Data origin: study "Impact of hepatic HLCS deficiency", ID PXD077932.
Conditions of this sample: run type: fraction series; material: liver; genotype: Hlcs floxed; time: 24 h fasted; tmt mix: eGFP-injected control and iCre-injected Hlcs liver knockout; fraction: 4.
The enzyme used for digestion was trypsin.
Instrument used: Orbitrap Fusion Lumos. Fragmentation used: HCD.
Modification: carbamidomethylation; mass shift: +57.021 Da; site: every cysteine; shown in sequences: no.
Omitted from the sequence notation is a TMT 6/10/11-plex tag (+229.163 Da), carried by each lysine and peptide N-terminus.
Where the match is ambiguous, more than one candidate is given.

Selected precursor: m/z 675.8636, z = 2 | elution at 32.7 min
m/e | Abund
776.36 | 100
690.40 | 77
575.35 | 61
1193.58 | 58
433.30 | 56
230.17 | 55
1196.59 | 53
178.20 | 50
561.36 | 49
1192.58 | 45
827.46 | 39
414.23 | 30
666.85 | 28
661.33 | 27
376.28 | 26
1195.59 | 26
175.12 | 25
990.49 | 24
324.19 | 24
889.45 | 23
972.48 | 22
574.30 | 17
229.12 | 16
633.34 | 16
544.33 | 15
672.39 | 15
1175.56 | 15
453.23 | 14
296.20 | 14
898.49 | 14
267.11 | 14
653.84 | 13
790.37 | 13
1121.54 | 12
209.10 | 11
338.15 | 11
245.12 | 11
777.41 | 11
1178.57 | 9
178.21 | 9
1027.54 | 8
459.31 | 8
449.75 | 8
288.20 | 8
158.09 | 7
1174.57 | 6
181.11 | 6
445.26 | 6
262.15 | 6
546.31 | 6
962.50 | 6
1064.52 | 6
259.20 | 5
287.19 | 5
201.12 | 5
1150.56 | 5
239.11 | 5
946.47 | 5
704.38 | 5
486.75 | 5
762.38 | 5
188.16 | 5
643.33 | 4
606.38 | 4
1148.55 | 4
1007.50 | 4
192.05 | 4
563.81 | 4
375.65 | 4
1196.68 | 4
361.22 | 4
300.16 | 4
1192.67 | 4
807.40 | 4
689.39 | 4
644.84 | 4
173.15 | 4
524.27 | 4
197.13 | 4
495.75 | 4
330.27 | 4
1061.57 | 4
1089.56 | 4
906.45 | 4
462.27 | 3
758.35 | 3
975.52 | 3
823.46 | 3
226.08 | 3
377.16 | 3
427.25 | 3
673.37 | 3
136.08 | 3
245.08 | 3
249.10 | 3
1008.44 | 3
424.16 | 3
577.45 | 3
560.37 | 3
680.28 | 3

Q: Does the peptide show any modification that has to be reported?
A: None to report.

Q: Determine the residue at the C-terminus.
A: Arginine (R)

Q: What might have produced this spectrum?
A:
* GGTESDLTVSR (confidence 90%)

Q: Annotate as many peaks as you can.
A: 158.09 y1-NH3 | 175.12 y1 | 230.17 cleaved tag | 245.12 y2-NH3 | 259.20 a1 | 262.15 y2 | 287.19 b1 | 361.22 y3 | 427.25 b3-H2O | 445.26 b3 | 462.27 y4 | 546.31 a4 | 574.30 b4 | 575.35 y5 | 643.33 b5-H2O | 661.33 b5 | 666.85 parent-H2O++ | 758.35 b6-H2O | 776.36 b6 | 777.41 y7 | 889.45 b7 | 906.45 y8 | 962.50 a8 | 972.48 b8-H2O | 990.49 b8 | 1007.50 y9 | 1061.57 a9 | 1064.52 y10 | 1089.56 b9

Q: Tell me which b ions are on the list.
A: b1, b3, b4, b5, b6, b7, b8 and b9.

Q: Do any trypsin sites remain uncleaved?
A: None.

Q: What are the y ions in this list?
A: y1, y2, y3, y4, y5, y7, y8, y9 and y10.